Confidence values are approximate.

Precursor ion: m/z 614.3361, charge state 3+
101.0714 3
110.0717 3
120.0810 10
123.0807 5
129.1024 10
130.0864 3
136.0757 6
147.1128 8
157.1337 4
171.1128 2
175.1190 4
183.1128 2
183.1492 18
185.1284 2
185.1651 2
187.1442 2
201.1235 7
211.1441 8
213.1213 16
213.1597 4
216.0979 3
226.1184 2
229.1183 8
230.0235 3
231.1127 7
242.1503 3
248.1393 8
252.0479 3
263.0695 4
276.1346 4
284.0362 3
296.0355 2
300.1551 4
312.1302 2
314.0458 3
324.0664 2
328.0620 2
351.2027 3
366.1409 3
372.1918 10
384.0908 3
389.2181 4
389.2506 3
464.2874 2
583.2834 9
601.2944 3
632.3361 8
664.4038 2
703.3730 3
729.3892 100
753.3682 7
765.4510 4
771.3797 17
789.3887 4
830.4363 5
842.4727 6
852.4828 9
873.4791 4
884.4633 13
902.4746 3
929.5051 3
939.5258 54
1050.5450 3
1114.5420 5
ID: QFLANGGTLPLPGGENKK (high, 99%)
Modified residues: none
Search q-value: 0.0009
Measured neutral mass: 1839.986 Da
Residues the ladder does not order: Q1-F2, A4-T8, G13-E15, N16-K17
Peaks accounted for: y7 (729.3892); y9 (939.5258); int(LP-CO) (183.1492); b8-H2O (771.3797); b9-H2O (884.4633); F immonium (120.0810); b3-NH3 (372.1918); y1-H2O (129.1024); int(PGGENK) (583.2834); int(LP) (211.1441); a2 (248.1393); y6 (632.3361); y1 (147.1128); y8 (842.4727); int(LA-CO) (157.1337); b3 (389.2181); b8 (789.3887); b2 (276.1346); y1-NH3 (130.0864); b9 (902.4746); a1 (101.0714); y3 (389.2506); int(GGT) (216.0979); int(LA) (185.1284)

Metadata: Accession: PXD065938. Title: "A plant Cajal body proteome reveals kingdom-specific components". Taxon: Nicotiana benthamiana. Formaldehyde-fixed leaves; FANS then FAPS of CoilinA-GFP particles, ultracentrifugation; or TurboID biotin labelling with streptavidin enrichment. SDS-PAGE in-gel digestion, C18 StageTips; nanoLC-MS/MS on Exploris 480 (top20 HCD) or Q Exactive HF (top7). Conditions of this sample: material: leaf; extract: streptavidin-enriched biotinylated proteins; treatment: biotin labelling; method: Q Exactive HF, top7; pooled peak list. Digestion: trypsin. Fragment peaks have been charge-reduced to 1+ wherever their charge could be determined.